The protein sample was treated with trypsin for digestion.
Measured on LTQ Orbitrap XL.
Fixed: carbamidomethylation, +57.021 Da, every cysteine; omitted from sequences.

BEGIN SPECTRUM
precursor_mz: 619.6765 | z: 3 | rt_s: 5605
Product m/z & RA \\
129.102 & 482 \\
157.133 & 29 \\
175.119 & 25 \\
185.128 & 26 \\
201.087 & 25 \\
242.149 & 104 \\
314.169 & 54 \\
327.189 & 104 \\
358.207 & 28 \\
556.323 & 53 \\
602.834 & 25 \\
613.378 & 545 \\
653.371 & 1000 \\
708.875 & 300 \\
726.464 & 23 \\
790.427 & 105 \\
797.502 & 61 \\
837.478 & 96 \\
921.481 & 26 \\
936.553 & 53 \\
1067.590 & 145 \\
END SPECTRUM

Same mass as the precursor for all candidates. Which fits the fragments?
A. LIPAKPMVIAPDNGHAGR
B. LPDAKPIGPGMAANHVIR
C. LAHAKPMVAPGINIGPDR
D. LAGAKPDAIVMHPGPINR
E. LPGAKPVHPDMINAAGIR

Choice D (LAGAKPDAIVMHPGPINR).

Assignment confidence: 99%
Peak labels: y1 (175.119) | y5 (556.323) | y7 (790.427) | y8 (921.481) | y13²⁺ (708.875) | b2 (185.128) | b3 (242.149) | b7 (653.371) | b7²⁺ (327.189) | b9 (837.478) | b10 (936.553) | b11 (1067.590) | b12²⁺ (602.834) | a2 (157.133)